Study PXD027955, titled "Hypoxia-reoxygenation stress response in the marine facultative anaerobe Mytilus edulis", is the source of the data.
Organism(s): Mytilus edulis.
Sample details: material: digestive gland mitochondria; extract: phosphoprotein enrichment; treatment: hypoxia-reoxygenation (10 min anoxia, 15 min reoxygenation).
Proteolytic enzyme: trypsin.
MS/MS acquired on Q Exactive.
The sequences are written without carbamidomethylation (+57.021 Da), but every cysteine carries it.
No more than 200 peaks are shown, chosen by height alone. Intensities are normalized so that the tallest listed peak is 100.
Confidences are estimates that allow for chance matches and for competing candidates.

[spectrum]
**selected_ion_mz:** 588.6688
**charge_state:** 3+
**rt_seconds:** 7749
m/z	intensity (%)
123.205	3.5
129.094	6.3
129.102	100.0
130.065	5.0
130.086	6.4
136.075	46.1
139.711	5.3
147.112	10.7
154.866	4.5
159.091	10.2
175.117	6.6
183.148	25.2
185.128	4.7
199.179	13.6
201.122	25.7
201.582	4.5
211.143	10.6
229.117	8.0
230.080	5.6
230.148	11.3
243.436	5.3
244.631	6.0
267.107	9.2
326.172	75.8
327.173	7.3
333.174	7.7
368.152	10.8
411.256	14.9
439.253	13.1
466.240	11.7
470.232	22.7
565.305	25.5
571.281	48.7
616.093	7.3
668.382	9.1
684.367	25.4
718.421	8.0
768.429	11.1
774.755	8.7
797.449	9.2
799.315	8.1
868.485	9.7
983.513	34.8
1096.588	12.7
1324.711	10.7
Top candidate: TKPLDILDALITHEGK - confident, 99%
Elemental formula: C79H134N20O25
Calculated monoisotopic mass: 1762.9829 Da
Error: +0.9 ppm
Protein: NRD1 (MEDL_24918, A0A8S3RVV0)
Position in protein: 336-351
Observed mass: 1762.985 Da
Peak annotations: 129.102 [y1-H2O], 130.086 [y1-NH3], 147.112 [y1], 230.148 [b2], 326.172 [internal PLD], 327.173 [internal PLD M+1], 333.174 [y3], 368.152 [internal THE], 439.253 [internal PLDI], 470.232 [y4], 571.281 [y5], 684.367 [y6], 797.449 [y7], 868.485 [y8], 983.513 [y9], 1096.588 [y10], 1324.711 [y12]